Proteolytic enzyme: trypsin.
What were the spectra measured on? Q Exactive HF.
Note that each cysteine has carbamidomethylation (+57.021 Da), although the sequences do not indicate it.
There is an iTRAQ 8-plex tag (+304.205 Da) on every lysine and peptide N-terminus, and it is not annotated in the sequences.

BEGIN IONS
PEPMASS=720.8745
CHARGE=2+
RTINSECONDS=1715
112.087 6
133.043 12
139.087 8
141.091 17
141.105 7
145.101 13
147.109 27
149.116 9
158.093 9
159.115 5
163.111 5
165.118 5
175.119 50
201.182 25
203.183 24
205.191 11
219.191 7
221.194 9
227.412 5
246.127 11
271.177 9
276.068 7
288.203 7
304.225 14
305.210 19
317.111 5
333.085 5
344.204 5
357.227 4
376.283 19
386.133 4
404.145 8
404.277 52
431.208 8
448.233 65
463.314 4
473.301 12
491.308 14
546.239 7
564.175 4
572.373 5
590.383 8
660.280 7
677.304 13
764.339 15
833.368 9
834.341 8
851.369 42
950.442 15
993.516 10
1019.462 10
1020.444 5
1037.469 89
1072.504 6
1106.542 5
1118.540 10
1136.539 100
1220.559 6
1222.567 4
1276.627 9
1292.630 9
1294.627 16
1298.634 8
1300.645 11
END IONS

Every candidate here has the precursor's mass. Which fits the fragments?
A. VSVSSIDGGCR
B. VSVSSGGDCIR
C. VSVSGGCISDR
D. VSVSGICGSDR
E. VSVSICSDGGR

B
The counts of b and y ions that match are 9 for A, 12 for B, 8 for C, 8 for D and 8 for E.

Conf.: secure
Fragment matches: 112.087 R-NH3 immonium | 133.043 C(cam) immonium | 158.093 y1-NH3 | 175.119 y1 | 271.177 y2-NH3 | 288.203 y2 | 305.210 whole tag | 317.111 internal SGGD | 333.085 internal GDC | 376.283 a1 | 404.277 b1 | 431.208 y3-NH3 | 448.233 y3 | 463.314 a2 | 473.301 b2-H2O | 491.308 b2 | 546.239 y4-NH3 | 572.373 b3-H2O | 590.383 b3 | 660.280 y6-NH3 | 677.304 y6 | 764.339 y7 | 834.341 y8-NH3 | 851.369 y8 | 950.442 y9 | 993.516 b8 | 1019.462 y10-H2O | 1020.444 y10-NH3 | 1037.469 y10